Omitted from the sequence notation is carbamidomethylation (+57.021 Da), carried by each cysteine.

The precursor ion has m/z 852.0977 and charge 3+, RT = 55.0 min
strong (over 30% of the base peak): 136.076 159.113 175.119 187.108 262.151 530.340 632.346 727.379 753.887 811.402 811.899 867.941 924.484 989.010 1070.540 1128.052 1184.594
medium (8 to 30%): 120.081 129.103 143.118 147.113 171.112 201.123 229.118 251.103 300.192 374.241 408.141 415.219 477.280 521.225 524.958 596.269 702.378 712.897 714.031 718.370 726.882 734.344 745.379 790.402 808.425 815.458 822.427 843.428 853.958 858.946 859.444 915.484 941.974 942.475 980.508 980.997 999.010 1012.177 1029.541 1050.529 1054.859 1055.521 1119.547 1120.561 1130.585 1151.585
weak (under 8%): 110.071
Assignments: {"136.08": "Imm-Y", "159.11": "a(2)", "175.12": "y(1)", "187.11": "b(2)", "201.12": "int ID-CO", "229.12": "int ID", "300.19": "b(3)", "408.14": "int DYE", "415.22": "b(4)", "521.23": "int IDYE", "530.34": "y(5)", "632.35": "y(11)++", "745.38": "y(13)-NH3++", "753.89": "y(13)++", "808.43": "y(7)", "811.40": "y(14)++", "811.90": "y(14)++ isotope", "867.94": "y(15)++", "915.48": "b(8)-H2O", "924.48": "y(16)++", "989.01": "y(17)++", "1070.54": "y(18)++", "1119.55": "y(19)-NH3++", "1128.05": "y(19)++", "1184.59": "y(20)++"}
Peptide candidates:
* SVIDYELIDQDARDLYDAGVKR | very high, 99%
Elemental formula: C111H176N30O39; Calculated mass: 2553.2711 Da; Intensity explained: 62%; Protein match: Annexin A2 (ANXA2, P07355); Location: 184-205; Protein's organism: Homo sapiens

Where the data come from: Source species: Homo sapiens. Dissociation method: HCD.